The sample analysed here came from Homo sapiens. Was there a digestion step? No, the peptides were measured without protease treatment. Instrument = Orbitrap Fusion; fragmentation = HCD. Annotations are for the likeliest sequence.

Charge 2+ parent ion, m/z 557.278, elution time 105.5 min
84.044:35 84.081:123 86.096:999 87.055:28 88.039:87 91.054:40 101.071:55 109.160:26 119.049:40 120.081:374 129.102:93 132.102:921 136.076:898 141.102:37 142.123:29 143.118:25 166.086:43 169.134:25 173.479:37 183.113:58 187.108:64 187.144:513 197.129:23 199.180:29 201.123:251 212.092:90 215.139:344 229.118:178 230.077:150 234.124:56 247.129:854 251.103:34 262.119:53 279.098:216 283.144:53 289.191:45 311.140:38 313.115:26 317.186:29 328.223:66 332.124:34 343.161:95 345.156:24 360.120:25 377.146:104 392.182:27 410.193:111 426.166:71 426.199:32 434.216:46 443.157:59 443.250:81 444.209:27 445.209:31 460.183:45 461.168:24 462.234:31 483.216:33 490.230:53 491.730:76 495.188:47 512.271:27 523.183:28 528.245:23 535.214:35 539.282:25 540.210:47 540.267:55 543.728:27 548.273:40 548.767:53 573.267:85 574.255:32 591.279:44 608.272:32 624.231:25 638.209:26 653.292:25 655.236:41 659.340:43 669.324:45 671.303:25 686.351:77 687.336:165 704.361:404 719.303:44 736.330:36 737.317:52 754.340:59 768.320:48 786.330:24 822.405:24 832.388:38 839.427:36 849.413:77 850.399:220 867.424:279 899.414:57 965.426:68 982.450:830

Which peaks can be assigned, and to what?
132.10 is y1; 247.13 is y2; 410.19 is y3; 671.30 is y5; 786.33 is y6; 899.41 is y7; 215.14 is b2; 328.22 is b3; 443.25 is b4; 704.36 is b6; 867.42 is b7; 982.45 is b8; 229.12 is y2-H2O; 392.18 is y3-H2O; 653.29 is y5-H2O; 768.32 is y6-H2O; 197.13 is b2-H2O; 539.28 is b5-H2O; 540.27 is b5-NH3; 686.35 is b6-H2O; 687.34 is b6-NH3; 849.41 is b7-H2O; 850.40 is b7-NH3; 965.43 is b8-NH3; 187.14 is a2; 839.43 is a7; 548.27 is precursor-H2O++; 548.77 is precursor-NH3++; 230.08 is internal-DN; 234.12 is internal-NF-CO; 251.10 is internal-YD-CO; 262.12 is internal-NF; 279.10 is internal-YD; 283.14 is internal-FY-CO; 311.14 is internal-FY; 343.16 is internal-IDN; 377.15 is internal-DNF; 426.17 is internal-FYD; 490.23 is internal-IDNF; 540.21 is internal-DNFY; 86.10 is imm L/I; 87.06 is imm N; 88.04 is imm D; 120.08 is imm F; 136.08 is imm Y

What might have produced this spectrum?
TLIDNFYDL [99%]

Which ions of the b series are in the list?
b2, b3, b4, b6, b7 and b8.

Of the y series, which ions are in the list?
y1, y2, y3, y5, y6 and y7.

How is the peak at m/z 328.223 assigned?
The peak at m/z 328.223 is b3: the first 3 residues (TLI), charge 1+.

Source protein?
AFG1-like ATPase (AFG1L, Q8WV93), residues 392 to 400.